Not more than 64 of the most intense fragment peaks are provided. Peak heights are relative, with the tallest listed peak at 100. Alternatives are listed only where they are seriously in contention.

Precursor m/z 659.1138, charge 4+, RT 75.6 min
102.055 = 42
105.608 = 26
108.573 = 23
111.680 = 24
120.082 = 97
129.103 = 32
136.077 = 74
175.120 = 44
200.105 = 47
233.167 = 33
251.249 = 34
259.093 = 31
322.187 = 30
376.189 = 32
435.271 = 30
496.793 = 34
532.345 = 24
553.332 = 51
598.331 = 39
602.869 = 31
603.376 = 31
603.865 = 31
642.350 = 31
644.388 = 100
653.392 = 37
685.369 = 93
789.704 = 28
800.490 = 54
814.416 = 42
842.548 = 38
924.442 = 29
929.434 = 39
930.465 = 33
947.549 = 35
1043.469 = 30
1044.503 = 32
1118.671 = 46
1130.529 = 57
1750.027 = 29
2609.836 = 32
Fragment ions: {"immonium E": 102.055, "immonium F": 120.082, "immonium Y": 136.077, "y_1": 175.120, "y_2": 322.187, "y_3": 435.271, "b_9(2+)": 496.793, "b_10(2+)": 553.332, "y_4": 598.331, "b_11(2+)": 602.869, "b_11(2+) M+1": 603.376, "b_12-H2O(2+)": 644.388, "b_6": 653.392, "y_5": 685.369, "y_6": 814.416, "y_7": 929.434, "y_8": 1043.469, "y_9": 1130.529}
Candidates:
1. KGLEKPEPIIVTVVSNDESYLFR [near certain, 99%]
PTMs: none
Theoretical neutral mass: 2632.4112 Da
Share of listed intensity explained: 56%
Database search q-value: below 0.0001
Protein match: [Pyruvate dehydrogenase (acetyl-transferring)] kinase 2, mitochondrial (PKP2, P53170)
Protein's organism: Saccharomyces cerevisiae
Measured neutral mass: 2632.426 Da

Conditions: This one is from Saccharomyces cerevisiae. The sample: material: mitochondria; genotype: wild type; method: Orbitrap Exploris 480, DDA positive mode. Proteolytic enzyme: trypsin. Dissociation method: HCD.